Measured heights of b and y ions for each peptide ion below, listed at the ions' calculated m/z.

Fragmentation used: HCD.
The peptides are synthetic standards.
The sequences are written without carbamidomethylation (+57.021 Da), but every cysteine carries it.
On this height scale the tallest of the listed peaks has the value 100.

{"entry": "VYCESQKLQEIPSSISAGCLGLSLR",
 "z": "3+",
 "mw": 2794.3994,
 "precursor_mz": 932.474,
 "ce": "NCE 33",
 "peaks": [[1417.747, 100, "y14"], [1378.667, 19, "b11"], [1320.694, 22, "y13"], [1265.583, 29, "b10"], [1233.662, 21, "y12"], [1033.546, 92, "y10"], [1008.482, 18, "b8"], [946.514, 42, "y9"], [875.477, 62, "y8"], [818.455, 11, "y7"], [709.377, 16, "y14^2"], [633.295, 25, "b10^2"], [545.341, 25, "y5"], [423.170, 17, "b3"], [375.235, 20, "y3"], [263.139, 10, "b2"], [175.119, 53, "y1"]]}

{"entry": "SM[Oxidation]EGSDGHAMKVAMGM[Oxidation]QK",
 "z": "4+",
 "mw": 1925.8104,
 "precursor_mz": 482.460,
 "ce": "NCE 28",
 "peaks": [[908.469, 7, "y8"], [782.357, 30, "y15^2"], [780.374, 30, "y7"], [753.847, 19, "y14^2"], [710.331, 20, "y13^2"], [681.306, 52, "y6"], [652.817, 19, "y12^2"], [624.307, 8, "y11^2"], [613.933, 8, "y17^3"], [610.269, 19, "y5"], [564.922, 51, "y16^3"], [555.777, 51, "y10^2"], [521.907, 100, "y15^3"], [520.258, 20, "y9^2"], [502.900, 9, "y14^3"], [473.890, 9, "y13^3"], [454.738, 9, "y8^2"], [435.547, 87, "y12^3"], [416.540, 9, "y11^3"], [364.117, 17, "b3"], [235.075, 72, "b2"], [147.113, 48, "y1"]]}

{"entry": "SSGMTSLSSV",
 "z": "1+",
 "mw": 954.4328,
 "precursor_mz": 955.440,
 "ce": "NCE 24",
 "peaks": [[868.408, 1, "y9"], [838.361, 34, "b9"], [781.376, 15, "y8"], [751.329, 73, "b8"], [724.355, 5, "y7"], [664.297, 100, "b7"], [593.314, 30, "y6"], [551.213, 33, "b6"], [492.266, 28, "y5"], [464.181, 25, "b5"], [405.234, 7, "y4"], [363.133, 5, "b4"], [292.150, 8, "y3"], [232.093, 1, "b3"], [175.071, 1, "b2"]]}

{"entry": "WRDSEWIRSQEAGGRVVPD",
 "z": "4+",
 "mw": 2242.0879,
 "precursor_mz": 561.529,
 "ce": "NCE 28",
 "peaks": [[899.458, 1, "y9"], [860.369, 1, "b6"], [785.410, 2, "y14^2"], [772.866, 2, "b12^2"], [770.416, 3, "y8"], [737.347, 17, "b11^2"], [699.378, 15, "y7"], [692.371, 4, "y13^2"], [674.289, 4, "b5"], [672.826, 9, "b10^2"], [671.673, 100, "b17^3"], [642.357, 1, "y6"], [638.650, 11, "b16^3"], [635.829, 2, "y12^2"], [608.797, 1, "b9^2"], [605.628, 4, "b15^3"], [565.281, 1, "b8^2"], [545.247, 1, "b4"], [523.943, 1, "y14^3"], [515.580, 1, "b12^3"], [491.901, 1, "b11^3"], [448.886, 1, "b10^3"], [430.688, 1, "b6^2"], [385.711, 1, "y8^2"], [337.648, 1, "b5^2"], [330.166, 1, "y3"], [231.098, 36, "y2"], [134.045, 3, "y1"]]}